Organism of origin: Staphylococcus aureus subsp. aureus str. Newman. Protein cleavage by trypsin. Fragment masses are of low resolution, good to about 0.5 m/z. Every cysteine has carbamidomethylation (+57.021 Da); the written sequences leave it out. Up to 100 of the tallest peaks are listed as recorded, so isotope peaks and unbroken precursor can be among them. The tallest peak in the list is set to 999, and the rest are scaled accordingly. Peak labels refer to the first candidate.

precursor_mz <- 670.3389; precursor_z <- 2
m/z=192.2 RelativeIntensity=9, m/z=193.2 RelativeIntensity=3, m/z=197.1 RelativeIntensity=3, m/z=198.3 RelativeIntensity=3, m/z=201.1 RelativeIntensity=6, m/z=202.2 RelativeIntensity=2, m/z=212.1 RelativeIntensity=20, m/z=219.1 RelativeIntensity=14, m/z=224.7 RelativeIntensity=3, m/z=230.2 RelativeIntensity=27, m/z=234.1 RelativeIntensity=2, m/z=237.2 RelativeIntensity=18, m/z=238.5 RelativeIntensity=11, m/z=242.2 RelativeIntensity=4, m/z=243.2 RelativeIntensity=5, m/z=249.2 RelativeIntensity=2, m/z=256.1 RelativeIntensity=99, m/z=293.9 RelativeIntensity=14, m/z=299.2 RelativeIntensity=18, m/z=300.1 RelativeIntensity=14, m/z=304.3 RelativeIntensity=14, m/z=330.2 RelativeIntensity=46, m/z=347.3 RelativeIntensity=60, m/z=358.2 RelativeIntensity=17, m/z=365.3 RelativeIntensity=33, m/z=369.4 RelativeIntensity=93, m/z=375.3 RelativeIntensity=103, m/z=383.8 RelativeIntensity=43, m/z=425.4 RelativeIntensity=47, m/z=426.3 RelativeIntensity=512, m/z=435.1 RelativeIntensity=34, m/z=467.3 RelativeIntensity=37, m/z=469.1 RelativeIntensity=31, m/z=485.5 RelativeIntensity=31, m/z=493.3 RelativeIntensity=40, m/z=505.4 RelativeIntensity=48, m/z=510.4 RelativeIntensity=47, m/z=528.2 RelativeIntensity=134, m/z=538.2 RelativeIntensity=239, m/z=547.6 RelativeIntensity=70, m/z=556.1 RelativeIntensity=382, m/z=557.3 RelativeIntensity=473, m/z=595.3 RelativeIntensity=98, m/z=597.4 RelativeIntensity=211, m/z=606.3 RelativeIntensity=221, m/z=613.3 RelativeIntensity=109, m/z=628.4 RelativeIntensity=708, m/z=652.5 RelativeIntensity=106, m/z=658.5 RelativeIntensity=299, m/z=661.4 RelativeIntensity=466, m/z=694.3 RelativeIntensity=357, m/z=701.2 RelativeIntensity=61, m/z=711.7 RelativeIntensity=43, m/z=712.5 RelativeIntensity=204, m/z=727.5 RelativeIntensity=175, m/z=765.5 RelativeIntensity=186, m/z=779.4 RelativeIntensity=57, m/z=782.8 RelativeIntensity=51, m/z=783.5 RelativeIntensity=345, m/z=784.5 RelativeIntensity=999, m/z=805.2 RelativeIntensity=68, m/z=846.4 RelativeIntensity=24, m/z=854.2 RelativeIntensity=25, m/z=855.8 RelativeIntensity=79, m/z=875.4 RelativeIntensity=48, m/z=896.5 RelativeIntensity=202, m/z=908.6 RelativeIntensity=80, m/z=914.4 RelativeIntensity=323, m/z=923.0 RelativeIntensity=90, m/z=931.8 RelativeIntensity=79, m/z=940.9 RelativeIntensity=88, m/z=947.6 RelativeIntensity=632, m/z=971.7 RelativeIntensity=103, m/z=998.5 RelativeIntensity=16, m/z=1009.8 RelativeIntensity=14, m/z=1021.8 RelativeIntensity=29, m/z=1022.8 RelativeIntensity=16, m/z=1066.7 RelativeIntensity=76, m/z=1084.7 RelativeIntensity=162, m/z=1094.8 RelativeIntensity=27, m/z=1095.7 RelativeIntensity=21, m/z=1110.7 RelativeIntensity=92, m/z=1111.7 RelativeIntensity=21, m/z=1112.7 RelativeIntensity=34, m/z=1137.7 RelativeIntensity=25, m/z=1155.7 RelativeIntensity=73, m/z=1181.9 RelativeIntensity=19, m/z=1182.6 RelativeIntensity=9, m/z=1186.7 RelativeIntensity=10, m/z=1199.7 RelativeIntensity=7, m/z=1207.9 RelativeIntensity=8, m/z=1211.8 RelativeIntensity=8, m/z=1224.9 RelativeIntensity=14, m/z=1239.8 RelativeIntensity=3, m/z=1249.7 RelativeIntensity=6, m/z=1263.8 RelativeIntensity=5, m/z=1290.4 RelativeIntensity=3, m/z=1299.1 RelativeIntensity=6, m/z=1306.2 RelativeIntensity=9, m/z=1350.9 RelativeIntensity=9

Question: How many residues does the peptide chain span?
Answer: 13 residues.

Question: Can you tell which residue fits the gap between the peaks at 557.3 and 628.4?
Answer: Difference 71.1, in line with alanine (A) (residue mass 71.0).

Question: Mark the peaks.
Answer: y2 +AR[Label:13C(6)15N(4)] = 256.1; y3 +L = 369.4; y4 +G = 426.3; y5 +M = 557.3; y6 +A = 628.4; y7 +V = 727.5; y8 +G = 784.5; y9 +Y = 947.6; y10 +Y = 1110.7; y11²⁺ +T = 606.3; b3 +GAT = 230.2; b6 +YYG = 613.3; b7 +V = 712.5; b8 +A = 783.5; b9 +M = 914.4; b11 +GL = 1084.7; b12 +A = 1155.7; y11-H2O²⁺ = 597.4; b3-H2O = 212.1; b4-H2O = 375.3; b5-H2O = 538.2; b6-H2O = 595.3; b7-H2O = 694.3; b8-H2O = 765.5; b9-H2O = 896.5; b11-H2O = 1066.7; b12-H2O = 1137.7; a4 = 365.3; a5 = 528.2; y10²⁺ or b5 = 556.1; prec-H2O²⁺ = 661.4; y10 isotope = 1111.7

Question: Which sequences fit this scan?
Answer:
#1 GATYYGVAMGLAR[Label:13C(6)15N(4)] (confident)

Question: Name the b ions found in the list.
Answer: b3, b6, b7, b8, b9, b11 and b12.

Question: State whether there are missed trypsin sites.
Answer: Missed cleavages: none.

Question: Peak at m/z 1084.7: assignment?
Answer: m/z 1084.7 corresponds to b11, i.e. the first 11 residues (GATYYGVAMGL), charge 1+.

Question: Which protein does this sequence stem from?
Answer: L-lactate dehydrogenase 1 (ldh1, A6QDL6), residues 230 to 242.